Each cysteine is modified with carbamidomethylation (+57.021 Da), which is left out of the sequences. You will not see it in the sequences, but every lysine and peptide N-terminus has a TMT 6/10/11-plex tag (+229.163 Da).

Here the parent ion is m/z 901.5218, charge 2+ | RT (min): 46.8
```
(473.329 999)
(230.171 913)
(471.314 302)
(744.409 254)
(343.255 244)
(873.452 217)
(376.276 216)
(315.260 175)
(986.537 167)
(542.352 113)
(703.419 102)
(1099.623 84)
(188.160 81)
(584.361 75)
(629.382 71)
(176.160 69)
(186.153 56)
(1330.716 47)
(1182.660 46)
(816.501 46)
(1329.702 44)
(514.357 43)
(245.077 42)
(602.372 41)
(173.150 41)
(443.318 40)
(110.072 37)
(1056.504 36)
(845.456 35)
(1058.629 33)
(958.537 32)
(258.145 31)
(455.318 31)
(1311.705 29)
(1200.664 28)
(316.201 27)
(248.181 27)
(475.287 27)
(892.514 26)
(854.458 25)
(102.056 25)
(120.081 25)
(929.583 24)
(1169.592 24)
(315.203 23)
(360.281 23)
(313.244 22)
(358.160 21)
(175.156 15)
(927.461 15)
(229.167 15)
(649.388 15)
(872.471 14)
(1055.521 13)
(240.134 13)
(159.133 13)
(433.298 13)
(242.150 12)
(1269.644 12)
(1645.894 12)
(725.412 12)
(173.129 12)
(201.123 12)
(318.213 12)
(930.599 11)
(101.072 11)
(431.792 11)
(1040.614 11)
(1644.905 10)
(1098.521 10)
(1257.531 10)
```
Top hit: LQASDELLTEPK
Match confidence: very high
Mods: only the fixed ones | Elemental formula: C74[13C]8H138N16[15N]2O26 | Monoisotopic mass: 1801.0239 Da | Precursor error: +2.9 ppm | Matched intensity: 85% | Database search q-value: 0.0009 | Protein match: RAD50-interacting protein 1 (Rint1, Q8BZ36) | Position in protein: 277-288 | Protein's organism: Mus musculus
Ion assignments: immonium Q = 101.072 | immonium E = 102.056 | intact tag = 230.171 | int. DE = 245.077 | a1 = 315.260 | b1 = 343.255 | int. DEL = 358.160 | y1 = 376.276 | a2 = 443.318 | y2-18 = 455.318 | b2 = 471.314 | y2 = 473.329 | a3 = 514.357 | b3 = 542.352 | y3-18 = 584.361 | y3 = 602.372 | b4 = 629.382 | y4 = 703.419 | b5 = 744.409 | y5 = 816.501 | a6 = 845.456 | b6 = 873.452 | precursor-18^2 = 892.514 | y6 = 929.583 | a7 = 958.537 | b7 = 986.537 | y7-18 = 1040.614 | y7 = 1058.629 | b8 = 1099.623 | b9-18 = 1182.660 | b9 = 1200.664 | b10-18 = 1311.705 | b10 = 1329.702 | b10 M+1 = 1330.716

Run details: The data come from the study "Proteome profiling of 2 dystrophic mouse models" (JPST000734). The biological material was derived from Mus musculus. Enzyme: trypsin. Setup: Q Exactive, HCD.